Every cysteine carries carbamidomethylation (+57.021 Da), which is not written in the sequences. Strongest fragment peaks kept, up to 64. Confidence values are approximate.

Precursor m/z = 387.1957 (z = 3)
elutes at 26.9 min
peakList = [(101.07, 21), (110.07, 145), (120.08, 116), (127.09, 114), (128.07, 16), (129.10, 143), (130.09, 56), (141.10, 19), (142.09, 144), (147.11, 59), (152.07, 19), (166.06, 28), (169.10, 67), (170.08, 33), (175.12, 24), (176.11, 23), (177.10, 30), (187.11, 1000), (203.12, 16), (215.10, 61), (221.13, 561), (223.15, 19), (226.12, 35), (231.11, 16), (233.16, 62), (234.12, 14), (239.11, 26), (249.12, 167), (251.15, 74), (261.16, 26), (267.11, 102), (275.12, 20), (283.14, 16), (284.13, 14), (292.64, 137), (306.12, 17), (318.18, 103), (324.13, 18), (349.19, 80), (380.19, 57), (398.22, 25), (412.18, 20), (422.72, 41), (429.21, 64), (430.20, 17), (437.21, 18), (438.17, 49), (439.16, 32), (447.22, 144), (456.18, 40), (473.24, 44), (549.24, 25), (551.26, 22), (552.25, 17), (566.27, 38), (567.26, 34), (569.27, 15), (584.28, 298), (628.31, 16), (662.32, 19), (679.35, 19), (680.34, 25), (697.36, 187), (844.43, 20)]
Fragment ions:
- 147.11: y1
- 261.16: y2
- 318.18: y3
- 447.22: y4
- 584.28: y5
- 292.64: y5^2
- 697.36: y6
- 349.19: y6^2
- 844.43: y7
- 422.72: y7^2
- 473.24: y8^2
- 215.10: b2
- 129.10: y1-18
- 130.09: y1-17
- 429.21: y4-18
- 566.27: y5-18
- 567.26: y5-17
- 284.13: y5-17^2
- 679.35: y6-18
- 680.34: y6-17
- 187.11: a2
- 221.13: int TF-28
- 223.15: int IH-28
- 231.11: int TF-18
- 239.11: int HE-28
- 249.12: int TF
- 251.15: int IH
- 267.11: int HE
- 306.12: int HEG-18
- 324.13: int HEG
- 380.19: int IHE
- 398.22: int FIH
- 438.17: int HEGN
- 110.07: immonium H
- 120.08: immonium F
First choice: DVTFIHEGNK (99%)
Modifications: none
Formula: C51H78N14O17
Theoretical neutral mass: 1158.5669 Da

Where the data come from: Ion dissociation was performed by HCD. No biological sample was used; the peptides were synthesised.